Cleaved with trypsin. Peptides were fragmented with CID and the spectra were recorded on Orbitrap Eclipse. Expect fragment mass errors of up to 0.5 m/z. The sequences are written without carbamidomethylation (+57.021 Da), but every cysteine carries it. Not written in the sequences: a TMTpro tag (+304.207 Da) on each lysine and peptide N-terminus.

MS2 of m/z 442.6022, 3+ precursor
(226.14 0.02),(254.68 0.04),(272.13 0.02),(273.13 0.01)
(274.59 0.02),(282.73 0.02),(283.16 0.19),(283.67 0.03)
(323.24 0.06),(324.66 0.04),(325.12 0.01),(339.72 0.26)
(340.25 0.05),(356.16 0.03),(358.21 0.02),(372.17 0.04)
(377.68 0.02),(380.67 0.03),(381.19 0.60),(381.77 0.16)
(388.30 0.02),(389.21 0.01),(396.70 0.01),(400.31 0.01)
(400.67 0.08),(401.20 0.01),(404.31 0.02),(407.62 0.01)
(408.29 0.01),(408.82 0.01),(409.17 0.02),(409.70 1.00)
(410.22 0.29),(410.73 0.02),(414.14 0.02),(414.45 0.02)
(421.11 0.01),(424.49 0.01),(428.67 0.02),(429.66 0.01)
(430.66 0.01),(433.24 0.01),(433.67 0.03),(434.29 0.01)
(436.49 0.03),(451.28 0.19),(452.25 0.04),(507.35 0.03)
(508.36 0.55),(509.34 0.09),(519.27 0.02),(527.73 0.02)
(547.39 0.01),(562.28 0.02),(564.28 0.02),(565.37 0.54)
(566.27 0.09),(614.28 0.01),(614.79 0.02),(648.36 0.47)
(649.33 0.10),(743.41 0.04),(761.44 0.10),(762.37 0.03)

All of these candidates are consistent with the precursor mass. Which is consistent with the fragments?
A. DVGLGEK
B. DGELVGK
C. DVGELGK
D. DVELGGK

(D)
Matched fragment ions of the b and y series: 4 for A, 4 for B, 6 for C and 11 for D.

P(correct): 99%
Ion assignments: y2++ (254.68) | y3++ (283.16) | y4++ (339.72) | b4++ (381.19) | b5-H2O++ (400.67) | y5++ (404.31) | b5++ (409.70) | y1 (451.28) | y1 isotope (452.25) | y2 (508.36) | y2 isotope (509.34) | b2 (519.27) | y3 (565.37) | y3 isotope (566.27) | b3 (648.36) | b3 isotope (649.33) | b4-H2O (743.41) | b4 (761.44) | b4 isotope (762.37)